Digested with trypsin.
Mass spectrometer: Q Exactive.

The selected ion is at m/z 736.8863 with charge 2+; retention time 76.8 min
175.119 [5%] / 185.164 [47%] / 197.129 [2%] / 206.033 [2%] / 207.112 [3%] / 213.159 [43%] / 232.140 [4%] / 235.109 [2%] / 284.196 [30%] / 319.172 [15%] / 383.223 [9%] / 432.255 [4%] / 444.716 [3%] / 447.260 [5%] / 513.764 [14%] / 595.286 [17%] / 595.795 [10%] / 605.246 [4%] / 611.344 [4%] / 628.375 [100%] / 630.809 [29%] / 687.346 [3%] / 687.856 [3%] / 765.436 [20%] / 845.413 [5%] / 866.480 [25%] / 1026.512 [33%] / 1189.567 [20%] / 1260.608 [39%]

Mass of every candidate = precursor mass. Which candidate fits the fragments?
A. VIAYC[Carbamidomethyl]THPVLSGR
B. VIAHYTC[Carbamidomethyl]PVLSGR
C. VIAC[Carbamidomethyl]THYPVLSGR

VIAYC[Carbamidomethyl]THPVLSGR, candidate A. The b and y ions that match come to 18 for A, 13 for B and 13 for C.

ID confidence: secure, 99%
Peak assignments:
- 628.375: y6
- 185.164: a2
- 213.159: b2
- 1260.608: y11
- 1026.512: y9
- 284.196: b3
- 630.809: y11^2+
- 866.480: y8
- 1189.567: y10
- 765.436: y7
- 595.286: y10^2+
- 319.172: y3
- 513.764: y9^2+
- 383.223: y7^2+
- 175.119: y1
- 447.260: b4
- 432.255: y4
- 232.140: y2
- 611.344: y6-17
- 687.346: y12^2+
- 207.112: int. AY-28
- 197.129: int. PV
- 235.109: int. AY